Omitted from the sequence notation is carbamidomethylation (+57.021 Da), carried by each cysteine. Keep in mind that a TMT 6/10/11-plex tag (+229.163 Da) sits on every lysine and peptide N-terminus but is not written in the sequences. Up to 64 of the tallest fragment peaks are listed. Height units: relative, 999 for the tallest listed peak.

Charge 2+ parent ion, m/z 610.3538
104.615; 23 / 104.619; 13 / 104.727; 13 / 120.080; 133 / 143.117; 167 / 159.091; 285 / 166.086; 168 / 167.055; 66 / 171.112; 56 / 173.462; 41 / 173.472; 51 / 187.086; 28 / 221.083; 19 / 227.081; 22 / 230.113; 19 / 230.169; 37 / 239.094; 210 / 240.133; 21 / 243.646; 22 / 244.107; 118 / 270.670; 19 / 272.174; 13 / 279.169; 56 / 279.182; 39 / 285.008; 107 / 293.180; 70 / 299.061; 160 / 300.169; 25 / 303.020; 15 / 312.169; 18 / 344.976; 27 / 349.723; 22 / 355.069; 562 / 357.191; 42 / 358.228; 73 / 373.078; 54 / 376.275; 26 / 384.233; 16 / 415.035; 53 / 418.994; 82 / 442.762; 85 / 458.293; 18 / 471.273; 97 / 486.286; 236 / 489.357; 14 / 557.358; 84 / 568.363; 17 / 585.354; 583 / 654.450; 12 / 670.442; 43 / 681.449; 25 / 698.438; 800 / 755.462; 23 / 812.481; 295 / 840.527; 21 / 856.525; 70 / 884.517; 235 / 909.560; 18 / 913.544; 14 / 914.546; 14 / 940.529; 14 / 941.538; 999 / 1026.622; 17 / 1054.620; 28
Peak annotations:
- y(1), 166.09
- y(2), 279.17
- b(1), 358.23
- b(2), 486.29
- b(3), 585.35
- b(4), 698.44
- b(5), 884.52
- b(6), 941.54
- b(7), 1054.62
- a(2), 458.29
- a(3), 557.36
- a(4), 670.44
- a(5), 856.53
- a(6), 913.54
- a(7), 1026.62
- int. GI-CO, 143.12
- int. GI, 171.11
- int. WG, 244.11
- int. LW-CO, 272.17
- int. LW, 300.17
- int. LWG, 357.19
- imm F, 120.08
- imm W, 159.09
- intact tag, 230.17
- a(6) isotope, 914.55
Interpretation: QQVLWGIF
Confidence: 0.99
PTMs: only the fixed ones
Molecular formula: C57[13C]4H91N12[15N]O13
Precursor error: -2.7 ppm
Matched intensity: 64%
Backbone bonds with an ion: 7 of 7
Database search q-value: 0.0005
Protein's organism: Chaetomium thermophilum
Measured neutral mass: 1218.693 Da
Residues whose order the peaks leave open: none

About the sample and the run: This one is from Thermochaetoides thermophila. Experimental condition: strain: CGMCC 3.17990; material: mycelium; medium: CCM medium; time: 3 days growth; temperature: 30, 50 and 55 °C mixed in one TMT set; fraction: 6. Proteolysis: trypsin. The fragmentation method was HCD, and the measurements were made on Q Exactive Plus.